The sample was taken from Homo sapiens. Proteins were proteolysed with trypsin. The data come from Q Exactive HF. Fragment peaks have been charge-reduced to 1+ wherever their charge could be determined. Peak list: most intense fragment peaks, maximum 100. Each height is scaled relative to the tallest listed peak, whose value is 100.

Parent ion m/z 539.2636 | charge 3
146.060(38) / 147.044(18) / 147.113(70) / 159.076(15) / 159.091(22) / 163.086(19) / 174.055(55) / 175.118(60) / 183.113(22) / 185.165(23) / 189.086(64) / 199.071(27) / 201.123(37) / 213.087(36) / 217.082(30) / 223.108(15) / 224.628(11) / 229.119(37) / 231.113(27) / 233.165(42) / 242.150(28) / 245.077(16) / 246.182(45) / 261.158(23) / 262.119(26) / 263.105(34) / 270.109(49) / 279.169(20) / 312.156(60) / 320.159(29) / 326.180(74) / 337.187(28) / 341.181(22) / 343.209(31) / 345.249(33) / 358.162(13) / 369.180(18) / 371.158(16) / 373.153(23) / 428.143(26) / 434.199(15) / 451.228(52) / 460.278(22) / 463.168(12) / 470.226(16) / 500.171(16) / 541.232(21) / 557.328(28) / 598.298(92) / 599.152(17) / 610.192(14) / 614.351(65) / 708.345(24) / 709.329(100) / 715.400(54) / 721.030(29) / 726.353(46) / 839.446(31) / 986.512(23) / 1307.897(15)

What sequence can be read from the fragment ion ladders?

Since the precursor at m/z 539.2636 has charge 3+, its neutral mass is 1614.769 Da.

y ladder from the C-terminus, baseline water + proton = 19.018:
y1 147.113: +128.095 = K
y2 337.187: +190.074 = W(+3.99)
y3 451.228: +114.041 = N
y4 598.298: +147.070 = F
y5 726.353: +128.055 = Q
y6 839.446: +113.093 = L/I
y7 986.512: +147.066 = F
Mass difference, last y ion to MH+: 629.26 = an unassigned stretch

b ladder, read from the N-terminal end, beginning with a proton (1.007):
b2 229.119: +228.112 = a mass that would fit D + L/I, or E + V, or M + P
b3 358.162: +129.043 = E

Joining the ladders at b 358.162 and y 986.512: 272.11 = an unassigned stretch

What the steps support is <gap 228.112>E<gap 272.11>FLQFNW[Trp->Kynurenin]K; they leave the rest open. L = Leu or Ile.

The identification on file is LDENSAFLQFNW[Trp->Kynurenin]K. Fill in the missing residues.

LD weighs 228.111, for the gap of 228.112.
NSA weighs 272.112, for the gap of 272.11.
Calculated mass 1614.768 Da; observed 1614.769 Da.

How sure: very likely, 90%
Peak annotations:
147.113: y1
337.187: y2
451.228: y3
598.298: y4
726.353: y5
839.446: y6
986.512: y7
229.119: b2
358.162: b3
320.159: y2-NH3
434.199: y3-NH3
709.329: y5-NH3
541.232: b5-H2O
201.123: a2
159.091: imm W